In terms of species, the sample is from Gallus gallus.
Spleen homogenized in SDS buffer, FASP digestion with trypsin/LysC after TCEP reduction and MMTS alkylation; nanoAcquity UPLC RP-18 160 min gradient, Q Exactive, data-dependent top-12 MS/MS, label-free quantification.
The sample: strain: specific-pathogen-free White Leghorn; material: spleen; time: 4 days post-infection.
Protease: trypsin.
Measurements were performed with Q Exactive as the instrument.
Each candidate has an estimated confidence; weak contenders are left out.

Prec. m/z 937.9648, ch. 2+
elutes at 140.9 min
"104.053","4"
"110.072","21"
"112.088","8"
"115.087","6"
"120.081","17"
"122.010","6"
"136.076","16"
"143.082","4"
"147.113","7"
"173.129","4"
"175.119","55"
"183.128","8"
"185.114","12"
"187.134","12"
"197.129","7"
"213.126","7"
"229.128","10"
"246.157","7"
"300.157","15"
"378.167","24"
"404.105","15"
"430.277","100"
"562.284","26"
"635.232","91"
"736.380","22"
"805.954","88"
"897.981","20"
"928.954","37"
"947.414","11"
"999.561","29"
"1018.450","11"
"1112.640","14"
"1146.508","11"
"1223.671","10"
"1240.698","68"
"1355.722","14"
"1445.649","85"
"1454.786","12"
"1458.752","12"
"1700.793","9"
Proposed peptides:
1) C[+45.9877]DRVDQLAAQLADLAAR (confidence 99%)
Modifications: methylthio (MMTS) blocking on C1
Formula: C76H131N25O26S2
Error: +0.6 ppm
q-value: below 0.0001
Species: Gallus gallus
Observed mass: 1873.915 Da
Order not fixed by the main ion series: C1-D2, L11-D13, L14-A15
Ion assignments: 430.277: y(4) | 635.232: b(5) | 805.954: y(15)²⁺ | 1445.649: b(13) | 1240.698: y(12) | 175.119: y(1) | 928.954: p-H2O²⁺ | 999.561: y(10) | 300.157: internal-LAD | 404.105: b(3)-NH3 | 1112.640: y(11) | 1355.722: y(13) | 1454.786: y(14) | 947.414: b(8) | 1146.508: b(10) | 1018.450: b(9) | 229.128: y(2)-NH3 | 1223.671: y(12)-NH3 | 1700.793: b(16) | 112.088: imm. R-NH3 | 246.157: y(2) | 115.087: internal-AA-CO | 122.010: a(1) | 143.082: internal-AA